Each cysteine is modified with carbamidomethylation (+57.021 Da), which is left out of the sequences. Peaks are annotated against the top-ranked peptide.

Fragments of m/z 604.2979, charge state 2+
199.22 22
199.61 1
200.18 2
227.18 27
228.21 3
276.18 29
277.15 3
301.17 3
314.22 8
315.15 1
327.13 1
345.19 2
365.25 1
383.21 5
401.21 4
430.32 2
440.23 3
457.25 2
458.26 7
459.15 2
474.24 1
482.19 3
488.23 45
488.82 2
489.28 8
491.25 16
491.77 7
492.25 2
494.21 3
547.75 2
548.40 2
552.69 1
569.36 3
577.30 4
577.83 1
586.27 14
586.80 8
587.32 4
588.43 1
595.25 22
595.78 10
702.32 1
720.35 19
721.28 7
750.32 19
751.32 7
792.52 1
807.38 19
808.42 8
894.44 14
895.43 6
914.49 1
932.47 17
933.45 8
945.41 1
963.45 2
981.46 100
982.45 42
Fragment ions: 276.18 is y2 | 488.23 is y4 | 750.32 is y6 | 807.38 is y7 | 894.44 is y8 | 981.46 is y9 | 491.25 is y9²⁺ | 547.75 is y10²⁺ | 227.18 is b2 | 314.22 is b3 | 401.21 is b4 | 458.26 is b5 | 720.35 is b7 | 932.47 is b9 | 586.27 is y5-NH3 | 482.19 is y9-H2O²⁺ | 383.21 is b4-H2O | 440.23 is b5-H2O | 199.22 is a2 | 430.32 is a5 | 577.30 is a6 | 595.25 is precursor-H2O²⁺ | 459.15 is b5 M+1 | 721.28 is b7 M+1 | 751.32 is y6 M+1 | 808.42 is y7 M+1 | 895.43 is y8 M+1 | 933.45 is b9 M+1 | 982.45 is y9 M+1
Peptide matches:
1. LISSGFDPDTR [99%]
PTMs: none; Formula: C52H82N14O19; Theoretical neutral mass: 1206.5881 Da; Mass error: -5.6 ppm; Share of listed intensity explained: 86%; Source protein: Acyl-[acyl-carrier-protein] desaturase (AB1Y20_017947, A0AB34JQP6); Species: Prymnesium parvum; Observed mass: 1206.581 Da

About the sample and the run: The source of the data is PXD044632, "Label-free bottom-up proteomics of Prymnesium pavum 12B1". Species of origin: Prymnesium parvum. Recorded for this sample: strain: 12B1; material: lyophilized cell pellet; extract: tryptic peptides (urea/SDS lysate). Proteolysis: trypsin. Fragmentation by CID; spectra measured on Orbitrap Fusion. The fragment scans are low resolution (about ±0.5 m/z).